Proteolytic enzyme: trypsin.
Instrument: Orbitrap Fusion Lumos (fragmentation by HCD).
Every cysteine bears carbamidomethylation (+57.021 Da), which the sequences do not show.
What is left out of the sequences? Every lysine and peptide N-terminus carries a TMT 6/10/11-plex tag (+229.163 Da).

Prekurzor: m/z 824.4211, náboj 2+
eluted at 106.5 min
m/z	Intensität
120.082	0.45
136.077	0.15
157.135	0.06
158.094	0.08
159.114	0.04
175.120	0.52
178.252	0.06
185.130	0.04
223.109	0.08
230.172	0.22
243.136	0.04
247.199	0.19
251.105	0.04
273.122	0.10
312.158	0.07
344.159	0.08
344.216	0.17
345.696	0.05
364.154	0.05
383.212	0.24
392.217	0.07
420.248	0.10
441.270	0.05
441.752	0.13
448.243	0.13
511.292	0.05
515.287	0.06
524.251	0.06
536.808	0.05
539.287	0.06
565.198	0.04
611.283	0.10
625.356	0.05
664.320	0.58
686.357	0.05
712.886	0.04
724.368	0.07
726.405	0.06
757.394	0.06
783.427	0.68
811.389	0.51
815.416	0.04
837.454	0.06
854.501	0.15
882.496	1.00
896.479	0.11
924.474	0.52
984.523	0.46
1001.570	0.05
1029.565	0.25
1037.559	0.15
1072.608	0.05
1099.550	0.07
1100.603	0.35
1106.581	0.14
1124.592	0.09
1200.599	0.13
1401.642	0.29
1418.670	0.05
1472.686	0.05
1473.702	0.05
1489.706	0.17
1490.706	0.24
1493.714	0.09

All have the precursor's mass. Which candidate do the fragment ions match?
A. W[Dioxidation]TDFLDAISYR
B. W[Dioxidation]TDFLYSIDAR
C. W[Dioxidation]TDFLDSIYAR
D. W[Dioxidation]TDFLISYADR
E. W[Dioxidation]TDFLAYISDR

Answer: D
Matched b and y ion counts: 11 for A, 11 for B, 11 for C, 14 for D and 11 for E.

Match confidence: highly likely, 90%
Matched peaks: b3 (664.320) | b5 (924.474) | y1 (175.120) | b4 (811.389) | y8 (984.523) | imm F (120.082) | whole tag (230.172) | imm Y (136.077) | b6 (1037.559) | b7-H2O (1106.581) | b1 (448.243) | y10 (1200.599) | a5 (896.479) | y2-NH3 (273.122) | a1 (420.248) | y5 (611.283) | b7 (1124.592) | internal-SY-CO (223.109) | y1-NH3 (158.094) | y3-NH3 (344.159) | y9 (1099.550) | y6 (724.368) | y7 (837.454) | y4 (524.251) | internal-TDF (364.154) | internal-SY (251.105) | p-H2O++ (815.416)